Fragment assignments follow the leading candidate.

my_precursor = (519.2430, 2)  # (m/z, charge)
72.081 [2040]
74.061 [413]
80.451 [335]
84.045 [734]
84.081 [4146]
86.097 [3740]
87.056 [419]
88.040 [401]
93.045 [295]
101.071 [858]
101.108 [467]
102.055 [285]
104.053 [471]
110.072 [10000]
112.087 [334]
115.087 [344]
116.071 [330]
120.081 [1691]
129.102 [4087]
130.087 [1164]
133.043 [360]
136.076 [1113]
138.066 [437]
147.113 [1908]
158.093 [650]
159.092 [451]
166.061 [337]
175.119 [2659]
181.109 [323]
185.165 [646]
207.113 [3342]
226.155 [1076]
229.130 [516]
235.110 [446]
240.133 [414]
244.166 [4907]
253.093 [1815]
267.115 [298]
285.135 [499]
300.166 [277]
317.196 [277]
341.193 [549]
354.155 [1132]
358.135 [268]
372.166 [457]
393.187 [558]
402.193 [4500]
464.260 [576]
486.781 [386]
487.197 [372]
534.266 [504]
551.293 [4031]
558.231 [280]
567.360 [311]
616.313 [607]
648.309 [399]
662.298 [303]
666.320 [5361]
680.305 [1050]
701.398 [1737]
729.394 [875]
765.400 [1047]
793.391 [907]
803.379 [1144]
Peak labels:
175.12: y1 +R
317.20: y3 +AA
464.26: y4 +F
551.29: y5 +S
666.32: y6 +D
803.38: y7 +H
402.19: y7²⁺
235.11: b2 +SF
372.17: b3 +H
487.20: b4 +D
158.09: y1-NH3
229.13: y2-NH3
300.17: y3-NH3
534.27: y5-NH3
648.31: y6-H2O
393.19: y7-H2O²⁺
354.16: b3-H2O
207.11: a2
253.09: internal HD
285.14: internal FH
88.04: immonium D
110.07: immonium H
112.09: immonium R-NH3
120.08: immonium F
Top hit: SFHDSFAAR
Confidence: 99%
PTMs: none | Matched intensity: 51% | Backbone bonds with an ion: 6 of 8 | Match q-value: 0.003 | Protein match: Glutathione S-transferase (M513_02936, A0A085MG12) | Position in protein: 156-164 | Species: Trichuris suis | Observed mass: 1036.471 Da

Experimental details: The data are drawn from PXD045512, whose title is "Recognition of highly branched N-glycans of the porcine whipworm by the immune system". The sample originates from Trichuris suis. Protease used: trypsin. The experiment used Q Exactive as its mass spectrometer.